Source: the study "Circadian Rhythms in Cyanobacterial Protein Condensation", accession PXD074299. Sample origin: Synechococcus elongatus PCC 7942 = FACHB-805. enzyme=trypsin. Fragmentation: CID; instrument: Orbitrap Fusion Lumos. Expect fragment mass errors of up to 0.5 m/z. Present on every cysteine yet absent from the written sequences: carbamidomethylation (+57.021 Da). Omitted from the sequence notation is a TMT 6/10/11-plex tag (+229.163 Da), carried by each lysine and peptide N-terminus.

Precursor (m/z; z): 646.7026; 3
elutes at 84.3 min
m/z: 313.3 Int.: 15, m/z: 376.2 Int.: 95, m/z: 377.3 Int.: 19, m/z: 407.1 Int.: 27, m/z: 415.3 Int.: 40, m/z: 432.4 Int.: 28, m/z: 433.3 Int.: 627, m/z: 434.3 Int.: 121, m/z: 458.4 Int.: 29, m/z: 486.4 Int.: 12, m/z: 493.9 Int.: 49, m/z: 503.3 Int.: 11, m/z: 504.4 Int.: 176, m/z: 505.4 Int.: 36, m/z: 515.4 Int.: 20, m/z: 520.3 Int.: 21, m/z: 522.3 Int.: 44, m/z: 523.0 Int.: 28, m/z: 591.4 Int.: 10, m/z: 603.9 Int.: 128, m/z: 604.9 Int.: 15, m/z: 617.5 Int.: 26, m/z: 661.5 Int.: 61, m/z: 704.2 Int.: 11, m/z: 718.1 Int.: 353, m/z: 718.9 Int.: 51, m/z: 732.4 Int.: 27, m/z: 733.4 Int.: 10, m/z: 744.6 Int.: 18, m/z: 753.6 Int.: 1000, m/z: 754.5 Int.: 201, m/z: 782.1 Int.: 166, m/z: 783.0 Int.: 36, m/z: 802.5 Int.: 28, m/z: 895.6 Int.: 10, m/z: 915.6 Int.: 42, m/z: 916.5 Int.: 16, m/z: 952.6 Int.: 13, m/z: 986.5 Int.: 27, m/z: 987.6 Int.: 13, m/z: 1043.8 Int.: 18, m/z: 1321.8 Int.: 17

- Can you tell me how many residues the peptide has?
  It contains 15 residues.

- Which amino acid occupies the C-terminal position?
  K (lysine).

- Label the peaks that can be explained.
  376.2 = y1 | 377.3 = y1 isotope | 415.3 = y2-H2O | 433.3 = y2 | 434.3 = y2 isotope | 458.4 = b7(2+) | 493.9 = b8(2+) | 504.4 = y3 | 505.4 = y3 isotope | 515.4 = b3 | 522.3 = b9(2+) | 603.9 = b10(2+) | 617.5 = y4 | 718.1 = b12(2+) | 732.4 = y5 | 733.4 = y5 isotope | 753.6 = b13(2+) | 782.1 = b14(2+) | 802.5 = b6 | 895.6 = y6 | 915.6 = b7 | 916.5 = b7 isotope | 952.6 = y7 | 986.5 = b8 | 987.6 = b8 isotope | 1321.8 = b11

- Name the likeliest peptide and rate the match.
  DAVSSLIAGYDLAGK
Probability correct: 0.99
Runners-up: -

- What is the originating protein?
  Allophycocyanin, beta subunit (apcF, O50209), residues 3 to 17.

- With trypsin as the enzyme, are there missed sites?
  Count: 0.